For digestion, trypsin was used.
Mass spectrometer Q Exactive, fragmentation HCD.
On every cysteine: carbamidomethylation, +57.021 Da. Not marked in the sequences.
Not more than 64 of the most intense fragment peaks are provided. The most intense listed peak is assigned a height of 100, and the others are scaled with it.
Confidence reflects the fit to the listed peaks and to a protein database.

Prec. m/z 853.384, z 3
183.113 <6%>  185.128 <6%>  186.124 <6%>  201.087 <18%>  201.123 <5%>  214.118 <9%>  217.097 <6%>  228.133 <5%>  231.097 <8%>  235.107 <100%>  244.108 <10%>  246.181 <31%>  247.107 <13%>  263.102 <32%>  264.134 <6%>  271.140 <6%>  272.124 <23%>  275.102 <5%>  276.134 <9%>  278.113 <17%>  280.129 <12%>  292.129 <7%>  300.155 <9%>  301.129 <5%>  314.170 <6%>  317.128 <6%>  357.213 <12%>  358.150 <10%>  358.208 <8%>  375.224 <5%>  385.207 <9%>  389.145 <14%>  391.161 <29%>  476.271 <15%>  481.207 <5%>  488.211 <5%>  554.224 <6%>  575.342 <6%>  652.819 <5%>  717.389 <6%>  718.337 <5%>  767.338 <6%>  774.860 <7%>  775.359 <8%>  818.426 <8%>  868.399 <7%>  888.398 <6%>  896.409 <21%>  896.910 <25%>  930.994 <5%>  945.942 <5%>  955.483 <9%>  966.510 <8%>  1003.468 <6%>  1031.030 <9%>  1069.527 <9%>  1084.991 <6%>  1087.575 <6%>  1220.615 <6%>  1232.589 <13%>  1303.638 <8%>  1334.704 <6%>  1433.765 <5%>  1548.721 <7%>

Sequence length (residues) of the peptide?
A total of 21 residues.

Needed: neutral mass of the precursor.
2557.130 Da, from (m/z − 1.00728) × 3.

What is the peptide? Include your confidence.
#1 DFQYNVGWNMAYNHNEVTEVK - 99%

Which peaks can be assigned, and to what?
{"internal VT-H2O": 183.113, "internal NV-CO": 186.124, "internal VT": 201.123, "internal NV": 214.118, "internal TE": 231.097, "a2": 235.107, "internal GW": 244.108, "y2": 246.181, "b2": 263.102, "internal QY-CO": 264.134, "internal NVG": 271.140, "internal FQ": 276.134, "internal YN": 278.113, "internal QY": 292.129, "internal WN": 301.129, "internal NMA": 317.128, "y3-H2O": 357.213, "internal GWN": 358.150, "y3": 375.224, "b3": 391.161, "y4": 476.271, "b4": 554.224, "y5": 575.342, "b6": 767.338, "y13++": 774.860, "y13++ iso1": 775.359, "y7": 818.426, "y15++": 896.409, "y15++ iso1": 896.910, "y16++": 945.942, "y8": 955.483, "y9": 1069.527, "y10": 1232.589, "y11": 1303.638, "y13": 1548.721}

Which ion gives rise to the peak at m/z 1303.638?
Assignment for m/z 1303.638: y11, i.e. the last 11 residues (AYNHNEVTEVK), charge 1+.

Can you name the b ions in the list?
b2, b3, b4 and b6.

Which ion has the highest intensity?
The m/z 235.107 peak is a2, meaning the first 2 residues (DF), charge 1+, minus CO.